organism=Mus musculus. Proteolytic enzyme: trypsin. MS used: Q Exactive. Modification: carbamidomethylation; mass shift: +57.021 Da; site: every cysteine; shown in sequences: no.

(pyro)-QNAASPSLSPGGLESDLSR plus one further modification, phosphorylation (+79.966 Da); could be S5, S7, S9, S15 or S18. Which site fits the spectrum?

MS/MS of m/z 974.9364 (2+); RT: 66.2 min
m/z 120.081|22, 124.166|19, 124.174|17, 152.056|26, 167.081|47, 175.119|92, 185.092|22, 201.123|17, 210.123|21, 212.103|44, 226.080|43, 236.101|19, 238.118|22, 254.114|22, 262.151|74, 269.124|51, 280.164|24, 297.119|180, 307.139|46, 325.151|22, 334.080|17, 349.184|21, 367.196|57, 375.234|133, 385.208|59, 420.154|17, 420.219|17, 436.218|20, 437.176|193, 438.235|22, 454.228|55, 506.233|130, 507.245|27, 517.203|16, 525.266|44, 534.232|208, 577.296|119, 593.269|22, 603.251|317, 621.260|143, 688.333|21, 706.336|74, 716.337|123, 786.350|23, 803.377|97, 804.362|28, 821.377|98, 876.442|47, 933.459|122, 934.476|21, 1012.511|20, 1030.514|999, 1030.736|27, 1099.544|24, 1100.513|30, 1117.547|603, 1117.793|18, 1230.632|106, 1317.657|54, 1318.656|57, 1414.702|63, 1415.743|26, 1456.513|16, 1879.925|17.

The signal assigned to y13 at 1317.657 and y14 at 1414.702 is compatible with S5 and not with S7. Agreement with y11 at 1117.547, y12 at 1230.632 and y14 at 1414.702 is found for S5 but not for S9. Checked against y9 at 933.459, y10 at 1030.514 and y11 at 1117.547: S5 fits, no fit for S15. It is on S5, making the peptide (pyro)-QNAAS(ph)PSLSPGGLESDLSR.

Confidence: 99%
Identified fragments:
- internal-PS-18, 167.081
- y1, 175.119
- internal-PS, 185.092
- internal-SL, 201.123
- internal-PGG, 212.103
- b2, 226.080
- y2, 262.151
- a3, 269.124
- b3, 297.119
- y3, 375.234
- internal-PSLS, 385.208
- b5-98, 437.176
- internal-PGGLE, 454.228
- y10-17^2+, 507.245
- b6-98, 534.232
- y5, 577.296
- b7-98, 621.260
- y6-18, 688.333
- y6, 706.336
- b9-98, 821.377
- y8, 876.442
- y9, 933.459
- y10-18, 1012.511
- y10, 1030.514
- y11-18, 1099.544
- y11-17, 1100.513
- y11, 1117.547
- y12, 1230.632
- y13, 1317.657
- y13 isotope, 1318.656
- y14, 1414.702